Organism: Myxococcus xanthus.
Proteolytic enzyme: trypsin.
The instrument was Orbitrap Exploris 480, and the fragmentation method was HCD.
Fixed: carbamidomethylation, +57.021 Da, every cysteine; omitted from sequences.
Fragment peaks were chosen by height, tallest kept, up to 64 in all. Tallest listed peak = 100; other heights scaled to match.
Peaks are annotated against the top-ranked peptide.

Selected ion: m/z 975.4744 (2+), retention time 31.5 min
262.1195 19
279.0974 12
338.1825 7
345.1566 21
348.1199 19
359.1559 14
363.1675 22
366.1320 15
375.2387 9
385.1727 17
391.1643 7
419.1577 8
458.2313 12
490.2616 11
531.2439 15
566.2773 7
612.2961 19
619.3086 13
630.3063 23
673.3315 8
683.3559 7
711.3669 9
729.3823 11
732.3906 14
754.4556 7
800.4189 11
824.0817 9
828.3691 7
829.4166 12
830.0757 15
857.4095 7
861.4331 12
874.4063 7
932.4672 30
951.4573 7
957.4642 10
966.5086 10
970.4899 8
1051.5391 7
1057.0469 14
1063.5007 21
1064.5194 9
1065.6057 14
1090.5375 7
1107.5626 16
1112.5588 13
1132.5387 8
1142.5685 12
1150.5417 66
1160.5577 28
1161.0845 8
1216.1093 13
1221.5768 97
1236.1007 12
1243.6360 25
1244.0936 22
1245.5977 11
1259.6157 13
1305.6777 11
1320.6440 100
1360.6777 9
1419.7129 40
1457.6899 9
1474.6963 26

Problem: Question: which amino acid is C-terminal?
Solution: That is arginine (R).

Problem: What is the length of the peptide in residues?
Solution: Peptide length = 18 residues.

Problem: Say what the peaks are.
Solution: 375.24: y3 +VTR; 490.26: y4 +D; 619.31: y5 +E; 732.39: y6 +I; 861.43: y7 +E; 932.47: y8 +A; 1063.50: y9 +M; 1150.54: y10 +S; 1221.58: y11 +A; 1320.64: y12 +V; 1419.71: y13 +V; 531.24: b5; 630.31: b6 +V; 729.38: b7 +V; 800.42: b8 +A; 1132.54: y10-18; 385.17: b4-18; 612.30: b6-18; 711.37: b7-18; 359.16: int(TEQ); 419.16: int(SMAE)

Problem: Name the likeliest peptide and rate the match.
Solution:
1. TATEQVVASMAEIEDVTR | 99%

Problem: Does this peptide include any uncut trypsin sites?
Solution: The peptide contains none.

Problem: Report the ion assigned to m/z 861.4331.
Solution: It is y7 at m/z 861.4331: the last 7 residues (EIEDVTR), charge 1+.

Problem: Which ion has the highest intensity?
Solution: Identity of m/z 1320.6440: y12 - the last 12 residues (VASMAEIEDVTR), charge 1+.